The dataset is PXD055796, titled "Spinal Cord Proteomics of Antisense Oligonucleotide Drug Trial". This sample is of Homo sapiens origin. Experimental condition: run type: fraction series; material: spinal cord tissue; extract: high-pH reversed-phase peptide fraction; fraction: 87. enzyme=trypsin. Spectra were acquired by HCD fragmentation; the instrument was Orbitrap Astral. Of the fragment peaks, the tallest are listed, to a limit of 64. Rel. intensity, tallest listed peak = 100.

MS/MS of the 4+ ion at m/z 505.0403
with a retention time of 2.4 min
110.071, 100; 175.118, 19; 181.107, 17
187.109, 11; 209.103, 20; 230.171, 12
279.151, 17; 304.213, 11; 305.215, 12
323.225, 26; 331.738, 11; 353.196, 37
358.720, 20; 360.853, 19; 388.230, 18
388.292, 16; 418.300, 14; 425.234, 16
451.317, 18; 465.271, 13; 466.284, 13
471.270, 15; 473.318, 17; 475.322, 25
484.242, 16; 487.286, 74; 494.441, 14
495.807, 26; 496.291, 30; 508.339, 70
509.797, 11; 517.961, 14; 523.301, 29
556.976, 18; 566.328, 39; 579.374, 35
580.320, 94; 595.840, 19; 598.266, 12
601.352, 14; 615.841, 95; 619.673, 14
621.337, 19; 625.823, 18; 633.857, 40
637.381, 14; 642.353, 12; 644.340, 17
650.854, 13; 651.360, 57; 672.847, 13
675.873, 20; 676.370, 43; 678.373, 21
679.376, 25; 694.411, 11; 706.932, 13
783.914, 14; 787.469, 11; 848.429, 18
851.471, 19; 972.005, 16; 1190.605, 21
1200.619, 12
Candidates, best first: {"[TMTpro]-REDLLNNAAHAGK[TMTpro]": "99%"}
Modified residues: a TMTpro tag on the N-terminus and a TMTpro tag on K13
Mass error: -2.0 ppm
Matched intensity: 39%
Backbone bonds with an ion: 9 of 12
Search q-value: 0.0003
Taxon: Homo sapiens
Precursor neutral mass: 2016.132 Da
Order not shown by the fragments: R1-D3
Peak identities:
mz,ion
110.071,H immonium
615.841,b8^2
580.320,b7^2
508.339,y2
651.360,b9^2
353.196,b3^2
579.374,y3
523.301,b6^2
358.720,y4^2
451.317,y1
783.914,b12^2
466.284,b5^2
305.215,tag ion
642.353,b9-H2O^2
787.469,y5